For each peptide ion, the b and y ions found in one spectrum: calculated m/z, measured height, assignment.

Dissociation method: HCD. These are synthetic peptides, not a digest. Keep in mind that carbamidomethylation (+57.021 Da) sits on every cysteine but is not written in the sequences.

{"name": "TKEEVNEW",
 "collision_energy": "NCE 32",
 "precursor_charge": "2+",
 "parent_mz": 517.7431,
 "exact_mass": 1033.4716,
 "moz": [933.431, 830.389, 701.346, 587.304, 488.235, 448.183, 415.698, 359.193, 351.177, 334.140, 230.150, 205.097],
 "abundance": [3, 38, 25, 30, 26, 5, 4, 21, 4, 6, 38, 100],
 "annotation": ["y7", "b7", "b6", "b5", "b4", "y3", "b7++", "b3", "b6++", "y2", "b2", "y1"]}

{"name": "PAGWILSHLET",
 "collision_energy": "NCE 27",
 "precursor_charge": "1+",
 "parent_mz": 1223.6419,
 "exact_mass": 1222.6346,
 "moz": [1126.589, 1104.584, 1055.552, 998.531, 975.541, 862.457, 812.451, 725.398, 699.367, 638.366, 586.283, 525.282, 499.251, 412.198, 226.119],
 "abundance": [4, 100, 15, 4, 99, 75, 14, 24, 33, 32, 38, 28, 30, 18, 3],
 "annotation": ["y10", "b10", "y9", "y8", "b9", "b8", "y7", "b7", "y6", "b6", "y5", "b5", "y4", "b4", "b3"]}

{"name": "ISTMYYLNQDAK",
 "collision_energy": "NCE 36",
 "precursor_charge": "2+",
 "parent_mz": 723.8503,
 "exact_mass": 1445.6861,
 "moz": [1333.609, 1246.577, 1145.530, 1014.489, 851.426, 688.362, 575.278, 461.235, 333.177, 302.171, 218.150, 201.123, 147.113],
 "abundance": [10, 9, 14, 71, 100, 78, 80, 31, 32, 19, 37, 24, 13],
 "annotation": ["y11", "y10", "y9", "y8", "y7", "y6", "y5", "y4", "y3", "b3", "y2", "b2", "y1"]}

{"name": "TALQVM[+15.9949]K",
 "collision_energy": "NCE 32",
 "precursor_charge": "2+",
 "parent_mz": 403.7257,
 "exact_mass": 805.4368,
 "moz": [705.396, 634.359, 521.275, 513.303, 414.235, 393.217, 317.683, 294.148, 286.176, 261.141, 173.092, 147.113],
 "abundance": [15, 63, 32, 1, 2, 64, 9, 65, 5, 1, 100, 17],
 "annotation": ["y6", "y5", "y4", "b5", "b4", "y3", "y5++", "y2", "b3", "y4++", "b2", "y1"]}

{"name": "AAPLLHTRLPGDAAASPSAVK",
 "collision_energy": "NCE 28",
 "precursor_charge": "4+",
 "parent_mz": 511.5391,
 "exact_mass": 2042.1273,
 "moz": [1070.548, 973.594, 902.507, 845.965, 820.449, 801.446, 789.423, 771.923, 730.409, 728.407, 720.894, 692.888, 670.370, 659.372, 658.037, 657.370, 634.358, 621.851, 603.361, 602.007, 588.335, 564.313, 535.777, 526.618, 501.303, 466.302, 438.582, 414.903, 404.250, 353.218, 317.218, 294.671, 251.155, 246.181, 240.134, 147.113, 143.081],
 "abundance": [1, 2, 3, 10, 2, 4, 17, 2, 6, 16, 8, 33, 3, 26, 6, 57, 100, 50, 2, 5, 26, 6, 1, 3, 41, 2, 1, 2, 7, 2, 3, 9, 19, 3, 3, 9, 19],
 "annotation": ["y12", "b9", "y18++", "y17++", "b17++", "y9", "y16++", "b16++", "y8", "b15++", "y15++", "b14++", "y14++", "y7", "y20+++", "b13++", "y19+++", "b12++", "b6", "y18+++", "y6", "y17+++", "y12++", "y16+++", "y5", "b5", "b13+++", "b12+++", "y4", "b4", "y3", "y6++", "y5++", "y2", "b3", "y1", "b2"]}

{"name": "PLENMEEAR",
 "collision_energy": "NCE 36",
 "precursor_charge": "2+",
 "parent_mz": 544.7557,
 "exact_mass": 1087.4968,
 "moz": [991.451, 878.367, 843.355, 749.325, 635.282, 504.241, 454.230, 375.199, 340.187, 246.156, 211.144, 175.119],
 "abundance": [58, 100, 2, 49, 18, 13, 3, 12, 5, 32, 31, 43],
 "annotation": ["y8", "y7", "b7", "y6", "y5", "y4", "b4", "y3", "b3", "y2", "b2", "y1"]}

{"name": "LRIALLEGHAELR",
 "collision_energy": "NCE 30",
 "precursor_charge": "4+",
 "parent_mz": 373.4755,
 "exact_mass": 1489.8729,
 "moz": [924.490, 811.406, 682.363, 680.482, 625.342, 567.398, 519.291, 488.283, 462.749, 454.314, 417.246, 406.206, 383.277, 341.685, 313.174, 308.835, 288.203, 270.192, 227.660, 192.142, 175.119],
 "abundance": [2, 25, 43, 2, 12, 57, 3, 69, 33, 100, 21, 36, 33, 44, 51, 1, 43, 34, 1, 1, 16],
 "annotation": ["y8", "y7", "y6", "b6", "y5", "b5", "y9++", "y4", "y8++", "b4", "y3", "y7++", "b3", "y6++", "y5++", "y8+++", "y2", "b2", "b4++", "b3++", "y1"]}

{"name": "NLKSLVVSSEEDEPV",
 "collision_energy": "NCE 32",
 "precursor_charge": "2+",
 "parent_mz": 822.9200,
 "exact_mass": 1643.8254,
 "moz": [1430.701, 1301.658, 1186.631, 1057.589, 841.514, 754.482, 655.414, 556.345, 443.261, 356.229, 228.134, 215.139, 118.086],
 "abundance": [7, 3, 2, 1, 3, 9, 11, 4, 2, 2, 2, 100, 2],
 "annotation": ["b13", "b12", "b11", "b10", "b8", "b7", "b6", "b5", "b4", "b3", "b2", "y2", "y1"]}

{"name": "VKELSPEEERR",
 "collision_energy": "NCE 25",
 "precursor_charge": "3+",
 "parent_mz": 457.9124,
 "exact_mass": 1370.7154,
 "moz": [636.831, 572.783, 508.262, 451.720, 408.204, 357.213, 331.220, 295.156, 230.635, 228.171, 166.114],
 "abundance": [13, 100, 19, 8, 3, 3, 2, 1, 2, 8, 2],
 "annotation": ["y10++", "y9++", "y8++", "y7++", "y6++", "b3", "y2", "y4++", "y3++", "b2", "y2++"]}

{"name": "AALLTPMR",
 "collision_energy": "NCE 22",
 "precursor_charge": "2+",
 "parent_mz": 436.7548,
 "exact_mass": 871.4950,
 "moz": [801.465, 730.428, 617.344, 504.260, 470.297, 403.212, 401.236, 369.250, 365.718, 256.166, 252.634, 175.119, 143.081],
 "abundance": [3, 32, 78, 100, 6, 36, 3, 11, 16, 47, 1, 2, 15],
 "annotation": ["y7", "y6", "y5", "y4", "b5", "y3", "y7++", "b4", "y6++", "b3", "y4++", "y1", "b2"]}